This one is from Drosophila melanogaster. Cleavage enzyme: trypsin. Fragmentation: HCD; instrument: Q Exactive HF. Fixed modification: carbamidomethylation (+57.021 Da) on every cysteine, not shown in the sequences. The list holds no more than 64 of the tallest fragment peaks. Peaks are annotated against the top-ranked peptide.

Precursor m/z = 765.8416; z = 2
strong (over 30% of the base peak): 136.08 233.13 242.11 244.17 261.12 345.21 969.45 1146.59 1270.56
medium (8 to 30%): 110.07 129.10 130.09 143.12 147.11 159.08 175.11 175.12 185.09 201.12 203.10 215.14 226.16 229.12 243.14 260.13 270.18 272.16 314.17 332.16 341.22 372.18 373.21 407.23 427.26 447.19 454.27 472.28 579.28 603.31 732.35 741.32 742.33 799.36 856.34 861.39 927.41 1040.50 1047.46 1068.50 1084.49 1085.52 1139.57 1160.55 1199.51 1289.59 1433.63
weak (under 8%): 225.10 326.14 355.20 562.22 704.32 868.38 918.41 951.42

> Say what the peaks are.
129.10 -> y1-H2O | 130.09 -> y1-NH3 | 136.08 -> imm Y | 147.11 -> y1 | 226.16 -> y2-H2O | 233.13 -> a2 | 244.17 -> y2 | 261.12 -> b2 | 332.16 -> b3 | 407.23 -> y3 | 447.19 -> b4 | 562.22 -> b5 | 579.28 -> y5 | 742.33 -> y6 | 799.36 -> y7 | 1084.49 -> y10 | 1199.51 -> y11 | 1270.56 -> y12 | 1433.63 -> y13

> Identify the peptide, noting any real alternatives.
* PYADDGLGYGDYPK (99%)

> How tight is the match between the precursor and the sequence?
The calculated value is m/z 765.8410, and the resulting error is +0.8 ppm.

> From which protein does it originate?
RE31024p (CG3192-RB, C7LAB3), residues 83 to 96; the same sequence is also encoded elsewhere (other genes: 1).

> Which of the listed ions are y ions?
y1, y2, y3, y5, y6, y7, y10, y11, y12 and y13.